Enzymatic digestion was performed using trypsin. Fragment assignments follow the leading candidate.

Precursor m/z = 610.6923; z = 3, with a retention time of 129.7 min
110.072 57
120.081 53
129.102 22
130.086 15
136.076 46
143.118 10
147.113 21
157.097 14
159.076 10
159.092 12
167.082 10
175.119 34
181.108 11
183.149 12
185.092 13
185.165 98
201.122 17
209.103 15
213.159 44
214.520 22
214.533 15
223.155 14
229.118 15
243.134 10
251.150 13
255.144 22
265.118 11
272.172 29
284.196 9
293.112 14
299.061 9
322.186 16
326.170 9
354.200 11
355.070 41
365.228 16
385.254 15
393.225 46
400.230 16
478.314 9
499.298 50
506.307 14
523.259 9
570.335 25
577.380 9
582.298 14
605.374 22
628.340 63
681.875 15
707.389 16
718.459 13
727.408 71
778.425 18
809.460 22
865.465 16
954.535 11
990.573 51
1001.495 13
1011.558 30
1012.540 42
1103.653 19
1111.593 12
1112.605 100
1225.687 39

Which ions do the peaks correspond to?
imm H at 110.07, int(TG) at 159.08, y1 at 175.12, int(AH-CO) at 181.11, a2 at 185.17, int(VE-CO) at 201.12, int(AH) at 209.10, b2 at 213.16, int(HI-CO) at 223.16, int(VE) at 229.12, int(HI) at 251.15, y2-NH3 at 255.14, y2 at 272.17, b3 at 284.20, int(LAH) at 322.19, y3 at 385.25, int(ALAH) at 393.23, y4 at 499.30, a6 at 577.38, b6 at 605.37, y5 at 628.34, y13++ at 681.88, b7 at 718.46, y6 at 727.41, y16++ at 809.46, y9 at 954.54, b11 at 990.57, y10 at 1011.56, b12 at 1103.65, y11 at 1112.61, y12 at 1225.69

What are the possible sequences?
IVALAHITGGGIVENLPR (prob. 99%)